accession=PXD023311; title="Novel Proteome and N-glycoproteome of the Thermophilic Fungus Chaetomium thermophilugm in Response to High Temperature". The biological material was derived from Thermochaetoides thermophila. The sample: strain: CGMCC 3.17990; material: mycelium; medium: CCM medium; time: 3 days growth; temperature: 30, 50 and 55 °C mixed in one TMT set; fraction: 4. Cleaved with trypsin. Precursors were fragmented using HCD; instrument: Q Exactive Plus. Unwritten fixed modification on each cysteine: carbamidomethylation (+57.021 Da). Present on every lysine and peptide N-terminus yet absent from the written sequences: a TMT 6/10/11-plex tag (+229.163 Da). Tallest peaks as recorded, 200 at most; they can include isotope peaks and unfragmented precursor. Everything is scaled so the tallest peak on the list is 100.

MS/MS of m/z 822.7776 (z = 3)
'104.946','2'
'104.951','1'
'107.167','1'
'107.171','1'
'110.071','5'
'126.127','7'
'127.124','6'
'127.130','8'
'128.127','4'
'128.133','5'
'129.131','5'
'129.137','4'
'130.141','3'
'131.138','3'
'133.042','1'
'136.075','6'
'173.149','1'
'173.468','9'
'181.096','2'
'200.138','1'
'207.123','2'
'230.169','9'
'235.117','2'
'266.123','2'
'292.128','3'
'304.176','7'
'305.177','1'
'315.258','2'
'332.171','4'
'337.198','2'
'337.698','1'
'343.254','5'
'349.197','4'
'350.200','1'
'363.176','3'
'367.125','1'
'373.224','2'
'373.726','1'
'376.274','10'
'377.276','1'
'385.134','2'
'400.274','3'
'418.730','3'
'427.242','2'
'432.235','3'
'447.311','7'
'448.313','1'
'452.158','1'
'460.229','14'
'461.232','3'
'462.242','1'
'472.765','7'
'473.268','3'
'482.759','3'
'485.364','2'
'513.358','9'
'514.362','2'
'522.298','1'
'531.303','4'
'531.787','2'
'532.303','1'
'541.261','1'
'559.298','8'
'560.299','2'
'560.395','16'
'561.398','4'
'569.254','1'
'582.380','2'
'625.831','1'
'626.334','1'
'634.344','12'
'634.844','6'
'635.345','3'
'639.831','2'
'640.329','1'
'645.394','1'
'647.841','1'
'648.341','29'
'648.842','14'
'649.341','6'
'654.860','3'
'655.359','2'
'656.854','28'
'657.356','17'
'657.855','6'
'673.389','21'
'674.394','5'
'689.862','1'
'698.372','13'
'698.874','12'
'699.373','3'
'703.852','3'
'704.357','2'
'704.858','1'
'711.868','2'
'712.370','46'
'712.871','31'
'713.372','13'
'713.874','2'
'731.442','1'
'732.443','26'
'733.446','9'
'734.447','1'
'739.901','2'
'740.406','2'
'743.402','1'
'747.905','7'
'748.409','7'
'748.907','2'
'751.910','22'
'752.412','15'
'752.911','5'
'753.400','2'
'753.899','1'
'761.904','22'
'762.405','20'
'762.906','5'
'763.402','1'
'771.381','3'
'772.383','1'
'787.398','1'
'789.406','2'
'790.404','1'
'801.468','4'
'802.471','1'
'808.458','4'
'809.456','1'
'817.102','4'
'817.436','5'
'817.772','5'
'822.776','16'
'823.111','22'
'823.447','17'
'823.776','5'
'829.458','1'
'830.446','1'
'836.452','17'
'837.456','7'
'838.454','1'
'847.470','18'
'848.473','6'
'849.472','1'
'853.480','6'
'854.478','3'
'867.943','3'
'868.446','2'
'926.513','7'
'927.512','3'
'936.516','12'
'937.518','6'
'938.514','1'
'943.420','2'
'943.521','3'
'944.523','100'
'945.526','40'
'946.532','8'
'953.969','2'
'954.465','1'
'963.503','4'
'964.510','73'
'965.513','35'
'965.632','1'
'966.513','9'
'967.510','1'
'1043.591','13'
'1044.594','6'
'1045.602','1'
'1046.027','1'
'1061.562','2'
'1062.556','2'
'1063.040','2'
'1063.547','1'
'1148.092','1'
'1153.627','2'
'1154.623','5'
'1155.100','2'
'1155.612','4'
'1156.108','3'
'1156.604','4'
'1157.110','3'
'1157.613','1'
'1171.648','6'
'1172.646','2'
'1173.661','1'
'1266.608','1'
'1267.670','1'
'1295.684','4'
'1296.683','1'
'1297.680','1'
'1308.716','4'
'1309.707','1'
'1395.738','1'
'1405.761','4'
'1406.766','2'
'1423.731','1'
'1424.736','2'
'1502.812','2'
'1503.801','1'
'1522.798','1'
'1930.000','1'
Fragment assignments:
- y(1), 376.274
- y(2), 447.311
- y(3), 560.395
- y(5), 732.443
- y(6), 847.470
- y(7), 944.523
- y(7) 2+, 472.765
- y(8), 1043.591
- y(8) 2+, 522.298
- y(9), 1171.648
- y(10), 1308.716
- y(10) 2+, 654.860
- y(11), 1405.761
- y(12), 1502.812
- y(12) 2+, 751.910
- b(1), 343.254
- b(2), 400.274
- b(3), 513.358
- b(4), 673.389
- b(5), 836.452
- b(6), 964.510
- b(7), 1061.562
- b(9), 1295.684
- b(9) 2+, 648.341
- b(10), 1423.731
- b(10) 2+, 712.370
- b(11), 1522.798
- b(11) 2+, 761.904
- b(13) 2+, 867.943
- b(15) 2+, 953.969
- b(17) 2+, 1046.027
- y(6)-H2O, 829.458
- y(6)-NH3, 830.446
- y(7)-H2O, 926.513
- y(9)-NH3, 1154.623
- y(12)-NH3 2+, 743.402
- b(9)-NH3 2+, 639.831
- b(10)-NH3 2+, 703.852
- a(1), 315.258
- a(3), 485.364
- a(4), 645.394
- a(5), 808.458
- a(6), 936.516
- a(10), 1395.738
- p-NH3 3+, 817.102
- p 3+, 822.776
- internal PH-CO, 207.123
- internal PH, 235.117
- internal HQ, 266.123
- internal YQ, 292.128
- internal PPH, 332.171
- internal PHQ, 363.176
- internal PN[Deamidated]GD, 385.134
- internal CYQ, 452.158
- internal QPPH, 460.229
- internal PHQV, 462.242
- internal PPHQV, 559.298
- internal PN[Deamidated]GDLA, 569.254
- immonium H, 110.071
- immonium C(cam), 133.042
- immonium Y, 136.075
- tag ion, 230.169
- reporter, 126.127
- reporter, 127.124
- reporter, 127.130
- reporter, 128.127
- reporter, 128.133
- reporter, 129.131
- reporter, 129.137
- reporter, 130.141
- reporter, 131.138
- y(1) 13C, 377.276
- y(2) 13C, 448.313
- internal QPPH 13C, 461.232
- y(7) 2+ 13C, 473.268
- b(3) 13C, 514.362
- internal PPHQV 13C, 560.299
- y(3) 13C, 561.398
- b(9)-NH3 2+ 13C, 640.329
- b(9) 2+ 13C, 648.842
- b(9) 2+ 13C2, 649.341
- y(10) 2+ 13C, 655.359
- b(4) 13C, 674.394
- b(10)-NH3 2+ 13C, 704.357
- b(10)-NH3 2+ 13C2, 704.858
- b(10) 2+ 13C, 712.871
- b(10) 2+ 13C2, 713.372
- b(10) 2+ 13C3, 713.874
- y(5) 13C, 733.446
- y(5) 13C2, 734.447
- y(12) 2+ 13C, 752.412
- y(12) 2+ 13C2, 752.911
- b(11) 2+ 13C, 762.405
- b(11) 2+ 13C2, 762.906
- b(11) 2+ 13C3, 763.402
- a(5) 13C, 809.456
- p-NH3 3+ 13C, 817.436
- p-NH3 3+ 13C2, 817.772
- p 3+ 13C, 823.111
- p 3+ 13C2, 823.447
- p 3+ 13C3, 823.776
- b(5) 13C, 837.456
- b(5) 13C2, 838.454
- y(6) 13C, 848.473
- y(6) 13C2, 849.472
- b(13) 2+ 13C, 868.446
- y(7)-H2O 13C, 927.512
- a(6) 13C, 937.518
- a(6) 13C2, 938.514
- y(7) 13C, 945.526
- y(7) 13C2, 946.532
- b(15) 2+ 13C, 954.465
- b(6) 13C, 965.513
- b(6) 13C2, 966.513
- b(6) 13C3, 967.510
- y(8) 13C, 1044.594
- y(8) 13C2, 1045.602
- y(9) 13C, 1172.646
- b(9) 13C, 1296.683
- b(9) 13C2, 1297.680
- y(11) 13C, 1406.766
Best hit: LGICYQPPHQVPN[Deamidated]GDLAK 99%
Modified residues: deamidation on N13
Chemical formula: C105[13C]8H178N26[15N]2O31S
Calculated mass: 2465.3143 Da
Matched intensity: 79%
Bond coverage: 16 of 17
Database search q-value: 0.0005
From protein: Tubulin alpha chain (CTHT_0015250, G0S1Y1)
Position in protein: 353-370
Taxon: Chaetomium thermophilum
Measured neutral mass: 2465.311 Da
Residues the ladder does not order: G14-D15